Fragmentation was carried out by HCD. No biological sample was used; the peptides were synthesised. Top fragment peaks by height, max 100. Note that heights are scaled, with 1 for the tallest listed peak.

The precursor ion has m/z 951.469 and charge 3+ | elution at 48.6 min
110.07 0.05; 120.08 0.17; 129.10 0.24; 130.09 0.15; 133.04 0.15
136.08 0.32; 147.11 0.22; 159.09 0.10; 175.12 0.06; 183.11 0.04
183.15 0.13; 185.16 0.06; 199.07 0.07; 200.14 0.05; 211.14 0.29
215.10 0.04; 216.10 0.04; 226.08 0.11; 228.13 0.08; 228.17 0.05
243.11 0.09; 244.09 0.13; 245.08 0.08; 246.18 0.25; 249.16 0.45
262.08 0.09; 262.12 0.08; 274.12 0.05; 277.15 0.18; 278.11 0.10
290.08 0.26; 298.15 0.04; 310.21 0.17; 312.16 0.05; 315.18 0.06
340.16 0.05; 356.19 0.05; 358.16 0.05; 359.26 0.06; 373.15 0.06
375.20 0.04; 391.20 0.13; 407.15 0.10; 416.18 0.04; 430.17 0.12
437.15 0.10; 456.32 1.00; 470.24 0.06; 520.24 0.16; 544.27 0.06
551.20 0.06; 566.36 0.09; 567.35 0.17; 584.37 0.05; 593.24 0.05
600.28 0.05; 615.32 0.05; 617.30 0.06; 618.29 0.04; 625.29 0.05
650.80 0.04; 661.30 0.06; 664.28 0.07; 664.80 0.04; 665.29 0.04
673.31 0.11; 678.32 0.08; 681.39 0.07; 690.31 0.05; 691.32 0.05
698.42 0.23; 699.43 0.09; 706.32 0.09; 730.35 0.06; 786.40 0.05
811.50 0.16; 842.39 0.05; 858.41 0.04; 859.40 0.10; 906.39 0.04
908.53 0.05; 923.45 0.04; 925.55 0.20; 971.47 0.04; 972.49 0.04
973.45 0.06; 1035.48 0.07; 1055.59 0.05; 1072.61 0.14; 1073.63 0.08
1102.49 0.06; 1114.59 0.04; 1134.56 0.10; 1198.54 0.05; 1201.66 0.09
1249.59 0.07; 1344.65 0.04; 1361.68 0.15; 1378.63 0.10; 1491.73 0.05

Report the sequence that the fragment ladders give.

Neutral precursor mass: 2851.385 Da, from m/z 951.469 at charge 3+.

y ions, from the C-terminus, starting at water plus a proton (19.018):
y1 147.11: +128.09 = K
y2 246.18: +99.07 = V
y3 359.26: +113.08 = L/I
y4 456.32: +97.06 = P
y5 584.37: +128.05 = Q
y6 698.42: +114.05 = N
y7 811.50: +113.08 = L/I
y8 925.55: +114.05 = N
y9 1072.61: +147.06 = F
y10 1201.66: +129.05 = E
y11 1361.68: +160.02 = C(+57.02)
Last y ion to whole peptide (MH+): 1490.71 = unidentified residues

b series (read from the N-terminus; start 1.007, a proton):
b2 277.15: +276.14 = a gap (could be L/I + Y, in either order)
b3 391.20: +114.05 = N
b4 520.24: +129.04 = E
b5 706.32: +186.08 = W
b(n) 1035.48: +329.16 = unidentified residues
b(n) 1134.56: +99.08 = V
b(n) 1249.59: +115.03 = D
b(n) 1378.63: +129.04 = E
b(n) 1491.73: +113.10 = L/I

These singly charged ions give only part of the sequence: {276.14}NEW{329.16}VDELC[+57.0215]EFNLNQPLVK. Each L may be isoleucine.

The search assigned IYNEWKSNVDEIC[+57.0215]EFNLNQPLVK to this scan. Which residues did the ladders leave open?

276.14 = IY (calculated 276.147)
329.16 = KSN (calculated 329.170)
Total: 2851.385 Da calculated, 2851.385 Da from the precursor.

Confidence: very strong, 99%
Matched peaks:
- 147.11: y1
- 246.18: y2
- 359.26: y3
- 456.32: y4
- 584.37: y5
- 698.42: y6
- 811.50: y7
- 925.55: y8
- 1072.61: y9
- 1201.66: y10
- 1361.68: y11
- 277.15: b2
- 391.20: b3
- 520.24: b4
- 706.32: b5
- 1035.48: b8
- 1134.56: b9
- 1249.59: b10
- 625.29: b10(2+)
- 1378.63: b11
- 1491.73: b12
- 129.10: y1-H2O
- 130.09: y1-NH3
- 228.17: y2-H2O
- 567.35: y5-NH3
- 681.39: y6-NH3
- 908.53: y8-NH3
- 1055.59: y9-NH3
- 1344.65: y11-NH3
- 249.16: a2
- 678.32: a5
- 183.15: internal PL-CO
- 200.14: internal NL-CO
- 211.14: internal PL
- 215.10: internal VD
- 216.10: internal NE-CO
- 226.08: internal NE-H2O
- 228.13: internal NL
- 243.11: internal NQ
- 244.09: internal NE
- 245.08: internal DE
- 262.08: internal C[+57.0215]E-CO
- 262.12: internal FN
- 274.12: internal IC[+57.0215]
- 278.11: internal YN
- 290.08: internal C[+57.0215]E
- 310.21: internal PLV
- 315.18: internal WK
- 356.19: internal LNQ
- 358.16: internal DEI
- 375.20: internal FNL
- 407.15: internal YNE
- 416.18: internal SNVD
- 430.17: internal NEW
- 437.15: internal C[+57.0215]EF
- 470.24: internal NLNQ
- 551.20: internal C[+57.0215]EFN
- 120.08: F immonium
- 133.04: C(cam) immonium
- 136.08: Y immonium
- 159.09: W immonium